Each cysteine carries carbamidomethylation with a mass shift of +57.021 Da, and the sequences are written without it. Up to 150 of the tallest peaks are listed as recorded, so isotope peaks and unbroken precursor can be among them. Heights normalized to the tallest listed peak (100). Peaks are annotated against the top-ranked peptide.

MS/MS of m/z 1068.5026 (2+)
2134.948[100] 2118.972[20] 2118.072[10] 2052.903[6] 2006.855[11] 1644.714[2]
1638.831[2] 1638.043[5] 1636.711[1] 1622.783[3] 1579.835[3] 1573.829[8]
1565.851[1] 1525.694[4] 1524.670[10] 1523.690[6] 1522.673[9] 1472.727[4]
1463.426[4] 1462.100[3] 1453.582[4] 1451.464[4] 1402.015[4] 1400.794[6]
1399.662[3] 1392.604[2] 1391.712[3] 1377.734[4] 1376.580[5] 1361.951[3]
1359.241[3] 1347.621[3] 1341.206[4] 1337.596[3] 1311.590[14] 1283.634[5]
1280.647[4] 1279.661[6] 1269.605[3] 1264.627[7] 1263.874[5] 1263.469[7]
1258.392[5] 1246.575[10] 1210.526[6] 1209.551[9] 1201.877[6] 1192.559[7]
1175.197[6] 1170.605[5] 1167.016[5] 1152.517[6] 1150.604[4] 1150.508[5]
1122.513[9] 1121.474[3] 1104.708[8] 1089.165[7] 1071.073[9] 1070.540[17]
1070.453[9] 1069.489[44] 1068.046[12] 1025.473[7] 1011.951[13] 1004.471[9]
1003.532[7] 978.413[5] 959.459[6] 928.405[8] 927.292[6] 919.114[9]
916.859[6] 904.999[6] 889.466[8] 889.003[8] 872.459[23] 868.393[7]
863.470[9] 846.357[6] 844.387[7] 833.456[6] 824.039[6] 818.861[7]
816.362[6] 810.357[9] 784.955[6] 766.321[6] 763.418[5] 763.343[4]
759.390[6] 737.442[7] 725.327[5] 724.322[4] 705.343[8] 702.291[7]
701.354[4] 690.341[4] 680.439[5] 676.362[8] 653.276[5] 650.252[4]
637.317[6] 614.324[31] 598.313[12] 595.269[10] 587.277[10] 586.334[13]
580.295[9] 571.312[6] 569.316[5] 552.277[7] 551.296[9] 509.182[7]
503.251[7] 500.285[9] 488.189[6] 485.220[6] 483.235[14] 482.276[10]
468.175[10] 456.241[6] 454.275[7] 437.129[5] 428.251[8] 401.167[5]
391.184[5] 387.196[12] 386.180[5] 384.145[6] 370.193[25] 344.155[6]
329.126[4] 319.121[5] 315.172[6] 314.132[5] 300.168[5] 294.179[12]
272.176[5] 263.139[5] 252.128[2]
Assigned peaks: 294.179 -> y2 +FK, 595.269 -> y5 +EGD, 724.322 -> y6 +E, 1152.517 -> y9 +LWE, 1209.551 -> y10 +G, 1522.673 -> y13 +PDT, 1636.711 -> y14 +N, 818.861 -> y14²⁺, 1011.951 -> y17²⁺ +WSL, 300.168 -> b2 +LW, 387.196 -> b3 +S, 500.285 -> b4 +L, 614.324 -> b5 +N, 1283.634 -> b11, 810.357 -> y14-NH3²⁺, 482.276 -> b4-H2O, 1524.670 -> b13-NH3, 272.176 -> a2, 586.334 -> a5
Best hit: LWSLNPDTGLWEEEGDFK
Est. probability: 99%
Runners-up: none in contention
Mods: none
Formula: C98H138N22O32
Calculated mass: 2134.9848 Da
Share of listed intensity explained: 16%
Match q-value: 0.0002
Protein's organism: Homo sapiens

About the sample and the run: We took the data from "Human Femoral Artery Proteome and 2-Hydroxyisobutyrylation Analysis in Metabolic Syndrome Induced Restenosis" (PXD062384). The sample is from Homo sapiens. Enzymatic digestion was performed using trypsin. Spectrometer: timsTOF Pro. Peaks come from MaxQuant's processed lists, in which most multiply charged fragments are given as 1+.